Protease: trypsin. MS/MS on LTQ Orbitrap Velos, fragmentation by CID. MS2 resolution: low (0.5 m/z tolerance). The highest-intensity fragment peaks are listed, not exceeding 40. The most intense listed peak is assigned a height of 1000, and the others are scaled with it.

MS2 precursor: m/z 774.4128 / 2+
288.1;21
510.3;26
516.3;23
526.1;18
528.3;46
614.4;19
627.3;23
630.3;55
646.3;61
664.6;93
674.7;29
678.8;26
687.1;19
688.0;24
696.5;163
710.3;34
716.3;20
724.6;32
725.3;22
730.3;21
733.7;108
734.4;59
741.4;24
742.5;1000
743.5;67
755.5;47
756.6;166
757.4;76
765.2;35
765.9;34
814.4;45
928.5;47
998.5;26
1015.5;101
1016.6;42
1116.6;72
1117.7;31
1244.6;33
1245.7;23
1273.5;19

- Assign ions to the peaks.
  516.3 y4, 630.3 y5, 696.5 y12++, 716.3 b7-H2O, 725.3 y6-H2O, 734.4 b7, 743.5 y6, 814.4 y7, 928.5 y8, 998.5 y9-NH3, 1015.5 y9, 1016.6 y9 13C, 1116.6 y10, 1117.7 y10 13C, 1244.6 y11, 1245.7 y11 13C, 1273.5 b12

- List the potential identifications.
    GVM(+15.99)QTSNALNQLKK - very strong, 99%

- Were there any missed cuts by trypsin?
  Yes, 1: after K13.